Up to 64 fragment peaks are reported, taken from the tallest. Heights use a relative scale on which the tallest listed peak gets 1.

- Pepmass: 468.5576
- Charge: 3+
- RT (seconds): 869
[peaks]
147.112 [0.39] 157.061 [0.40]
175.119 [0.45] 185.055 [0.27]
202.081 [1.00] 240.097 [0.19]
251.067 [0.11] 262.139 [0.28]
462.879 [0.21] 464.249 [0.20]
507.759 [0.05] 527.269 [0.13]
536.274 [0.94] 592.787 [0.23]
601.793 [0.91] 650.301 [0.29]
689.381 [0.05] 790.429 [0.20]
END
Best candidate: SNMGSHTGKELDK (prob. 99%)
Modifications: none | Molecular formula: C56H94N18O22S | Calculated mass: 1402.6511 Da | Precursor error: -0.1 ppm | Explained intensity: 82% | Precursor neutral mass: 1402.651 Da | Order not fixed by the main ion series: S1-N2, G8-L11
Labelled peaks: b2 at 202.081, y10++ at 536.274, y11++ at 601.793, y1 at 147.112, y12-NH3++ at 650.301, y2 at 262.139, b2-NH3 at 185.055, y11-H2O++ at 592.787, p-NH3+++ at 462.879, y7 at 790.429, y8++ at 464.249, y10-H2O++ at 527.269, y6 at 689.381, y9++ at 507.759

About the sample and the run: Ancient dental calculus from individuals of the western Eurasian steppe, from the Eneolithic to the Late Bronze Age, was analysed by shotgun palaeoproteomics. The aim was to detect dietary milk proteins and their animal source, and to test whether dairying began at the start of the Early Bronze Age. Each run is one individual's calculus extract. Experimental condition: organism: Homo sapiens; material: dental calculus (ancient). Proteins were proteolysed with trypsin. Spectrometer: Q Exactive HF.